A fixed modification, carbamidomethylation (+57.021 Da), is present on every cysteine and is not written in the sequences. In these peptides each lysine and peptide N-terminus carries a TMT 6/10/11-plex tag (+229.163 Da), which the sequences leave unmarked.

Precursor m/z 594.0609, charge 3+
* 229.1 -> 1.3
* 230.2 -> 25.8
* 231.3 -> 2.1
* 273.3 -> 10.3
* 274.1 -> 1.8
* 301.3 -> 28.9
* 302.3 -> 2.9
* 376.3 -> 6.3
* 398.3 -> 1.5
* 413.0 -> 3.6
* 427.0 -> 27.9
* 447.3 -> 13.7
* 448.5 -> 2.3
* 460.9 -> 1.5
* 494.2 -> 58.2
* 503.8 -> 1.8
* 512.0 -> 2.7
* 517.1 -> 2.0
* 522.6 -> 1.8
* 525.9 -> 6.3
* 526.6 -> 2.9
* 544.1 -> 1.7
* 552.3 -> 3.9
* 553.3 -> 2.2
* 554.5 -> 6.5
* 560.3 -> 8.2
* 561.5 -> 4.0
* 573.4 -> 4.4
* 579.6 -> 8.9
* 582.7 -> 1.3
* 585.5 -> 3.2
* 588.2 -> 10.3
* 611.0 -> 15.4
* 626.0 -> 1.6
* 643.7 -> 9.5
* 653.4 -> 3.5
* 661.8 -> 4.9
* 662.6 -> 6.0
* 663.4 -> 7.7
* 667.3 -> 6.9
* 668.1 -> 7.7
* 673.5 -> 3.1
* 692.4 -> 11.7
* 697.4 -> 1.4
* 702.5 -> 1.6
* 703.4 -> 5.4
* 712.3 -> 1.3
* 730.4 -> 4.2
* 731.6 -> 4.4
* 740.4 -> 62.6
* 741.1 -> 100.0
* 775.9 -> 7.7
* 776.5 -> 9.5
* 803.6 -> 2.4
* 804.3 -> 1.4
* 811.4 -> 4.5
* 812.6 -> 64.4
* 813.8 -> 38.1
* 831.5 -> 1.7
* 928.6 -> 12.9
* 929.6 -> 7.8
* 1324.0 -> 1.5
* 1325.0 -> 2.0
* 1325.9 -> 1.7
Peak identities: 376.3 -> y1 +K, 447.3 -> y2 +A, 560.3 -> y3 +I, 673.5 -> y4 +L, 730.4 -> y5 +G, 928.6 -> y7 +PT, 643.7 -> y8^2 +K, 692.4 -> y9^2 +P, 740.4 -> y10^2 +P, 494.2 -> y10^3, 301.3 -> b1 +A, 398.3 -> b2 +P, 427.0 -> b4^2 +PK, 525.9 -> b6^2 +PT, 554.5 -> b7^2 +G, 611.0 -> b8^2 +L, 731.6 -> y10-H2O^2, 273.3 -> a1, 588.2 -> prec-H2O^3, 448.5 -> y2 isotope, 561.5 -> y3 isotope, 929.6 -> y7 isotope
Candidate: APPKPTGLIAK
Chance of being right: 0.99
Also possible: n/a
Modifications: only the fixed ones | Elemental formula: C75[13C]12H149N16[15N]3O19 | Calculated mass: 1779.1591 Da | Precursor mass error: +1.0 ppm | Matched intensity: 47% | Taxon: Paratrimastix pyriformis

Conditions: Origin (species): Paratrimastix pyriformis. Enzyme: trypsin. Which instrument and fragmentation? Orbitrap Fusion and CID. Fragment masses are of low resolution, good to about 0.5 m/z.